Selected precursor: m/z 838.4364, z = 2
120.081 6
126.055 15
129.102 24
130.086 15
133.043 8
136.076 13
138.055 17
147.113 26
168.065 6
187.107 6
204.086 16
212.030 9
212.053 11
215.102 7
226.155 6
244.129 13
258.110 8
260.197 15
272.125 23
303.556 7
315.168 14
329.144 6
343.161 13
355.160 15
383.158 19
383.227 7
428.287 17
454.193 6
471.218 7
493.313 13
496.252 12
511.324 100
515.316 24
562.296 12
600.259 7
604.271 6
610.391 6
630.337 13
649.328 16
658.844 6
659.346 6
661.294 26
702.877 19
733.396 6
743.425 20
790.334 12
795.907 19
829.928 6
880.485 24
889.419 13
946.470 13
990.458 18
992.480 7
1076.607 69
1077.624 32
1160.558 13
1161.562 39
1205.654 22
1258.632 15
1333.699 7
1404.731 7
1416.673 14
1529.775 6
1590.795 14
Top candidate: N[+0.9840]GVAQEPVHLDSPAIK
ID confidence: probable
PTMs: deamidation on N1; Elemental formula: C73H118N20O25; Monoisotopic mass: 1674.8577 Da; Error: +0.3 ppm; Intensity explained: 52%; From protein: Alpha-1B-glycoprotein (A1BG, P04217); Organism: Homo sapiens; Order taken from the database: N1-V3, P7-V8, P13-A14
Assignments:
129.102	y1-H2O
130.086	y1-NH3
147.113	y1
244.129	a3
258.110	int QE
260.197	y2
272.125	b3
315.168	a4
329.144	int AQE
343.161	b4
355.160	int QEP
428.287	y4
454.193	b5-NH3
471.218	b5
515.316	y5
562.296	int PVHLD
600.259	b6
630.337	y6
649.328	int PVHLDS
658.844	y12-NH3 2+
659.346	y12-NH3 2+ isotope
702.877	y13 2+
743.425	y7
829.928	precursor-NH3 2+
880.485	y8
1076.607	y10
1161.562	b11
1205.654	y11
1333.699	y12
1404.731	y13
1416.673	b14
1529.775	b15

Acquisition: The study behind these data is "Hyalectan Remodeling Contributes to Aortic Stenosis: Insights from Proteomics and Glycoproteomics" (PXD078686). Sample species: Homo sapiens. Conditions of this sample: material: aortic valve leaflet; extract: 4 M guanidine hydrochloride extract (core matrisome), deglycosylated. Enzymatic digestion was performed using trypsin. Mass spectrometer: Q Exactive HF. Fragmentation method: HCD.